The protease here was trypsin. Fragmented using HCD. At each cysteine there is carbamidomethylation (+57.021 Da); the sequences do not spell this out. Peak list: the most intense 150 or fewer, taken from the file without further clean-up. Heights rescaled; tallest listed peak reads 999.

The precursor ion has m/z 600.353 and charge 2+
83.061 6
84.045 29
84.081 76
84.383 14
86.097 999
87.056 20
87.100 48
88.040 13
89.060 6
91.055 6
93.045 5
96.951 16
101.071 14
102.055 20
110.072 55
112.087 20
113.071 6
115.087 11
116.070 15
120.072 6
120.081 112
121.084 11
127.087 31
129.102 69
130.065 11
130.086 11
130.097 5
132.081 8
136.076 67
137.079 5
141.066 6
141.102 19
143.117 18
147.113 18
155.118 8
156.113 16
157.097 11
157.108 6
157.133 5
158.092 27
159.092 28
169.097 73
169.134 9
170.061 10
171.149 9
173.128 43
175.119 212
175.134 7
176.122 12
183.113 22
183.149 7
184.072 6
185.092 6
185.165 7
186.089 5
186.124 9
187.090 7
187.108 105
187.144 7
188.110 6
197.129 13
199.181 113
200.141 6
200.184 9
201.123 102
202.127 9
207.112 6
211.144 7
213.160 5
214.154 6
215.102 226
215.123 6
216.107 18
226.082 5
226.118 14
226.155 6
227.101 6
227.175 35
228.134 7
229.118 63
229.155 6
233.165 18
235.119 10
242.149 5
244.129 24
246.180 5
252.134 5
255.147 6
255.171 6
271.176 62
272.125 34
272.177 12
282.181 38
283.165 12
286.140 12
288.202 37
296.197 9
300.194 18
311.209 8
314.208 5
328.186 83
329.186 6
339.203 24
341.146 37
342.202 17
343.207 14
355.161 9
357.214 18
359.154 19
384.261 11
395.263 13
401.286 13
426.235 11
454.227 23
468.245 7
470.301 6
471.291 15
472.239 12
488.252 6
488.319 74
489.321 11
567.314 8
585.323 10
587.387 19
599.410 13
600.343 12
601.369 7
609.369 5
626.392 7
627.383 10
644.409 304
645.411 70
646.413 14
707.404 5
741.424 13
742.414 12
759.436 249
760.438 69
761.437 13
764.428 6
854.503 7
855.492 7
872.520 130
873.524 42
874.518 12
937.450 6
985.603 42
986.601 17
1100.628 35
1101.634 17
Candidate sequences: {"VDLLDGVSIIR": "99%"}
PTMs: none
Formula: C53H94N14O17
Matched intensity: 74%
Backbone bonds with an ion: 10 of 10
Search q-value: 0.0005
Measured neutral mass: 1198.691 Da
Residues the ladder does not order: none
Assignments: 86.097 immonium L/I | 87.100 immonium L/I isotope | 88.040 immonium D | 112.087 immonium R-NH3 | 129.102 int. GV-CO | 157.097 int. GV | 157.108 y1-H2O | 158.092 y1-NH3 | 173.128 int. SI-CO | 175.119 y1 | 176.122 y1 isotope | 183.113 int. SI-H2O | 187.108 a2 | 188.110 a2 isotope | 199.181 int. LL-CO | 200.184 int. LL-CO isotope | 201.123 int. SI | 202.127 int. SI isotope | 215.102 b2 | 216.107 b2 isotope | 226.118 int. GVS-H2O | 227.175 int. LL | 229.118 int. DL | 244.129 int. GVS | 271.176 y2-NH3 | 272.125 int. DGV | 272.177 y2-NH3 isotope | 286.140 int. LDG | 288.202 y2 | 296.197 int. SII-H2O | 300.194 a3 | 314.208 int. SII | 328.186 b3 | 329.186 b3 isotope | 342.202 int. DLL | 357.214 int. GVSI | 359.154 int. DGVS | 384.261 y3-NH3 | 401.286 y3 | 471.291 y4-NH3 | 488.319 y4 | 489.321 y4 isotope | 587.387 y5 | 626.392 y6-H2O | 627.383 y6-NH3 | 644.409 y6 | 645.411 y6 isotope | 646.413 y6 2nd isotope | 741.424 y7-H2O | 742.414 y7-NH3 | 759.436 y7 | 760.438 y7 isotope | 761.437 y7 2nd isotope | 854.503 y8-H2O | 855.492 y8-NH3 | 872.520 y8 | 873.524 y8 isotope | 985.603 y9 | 986.601 y9 isotope | 1100.628 y10 | 1101.634 y10 isotope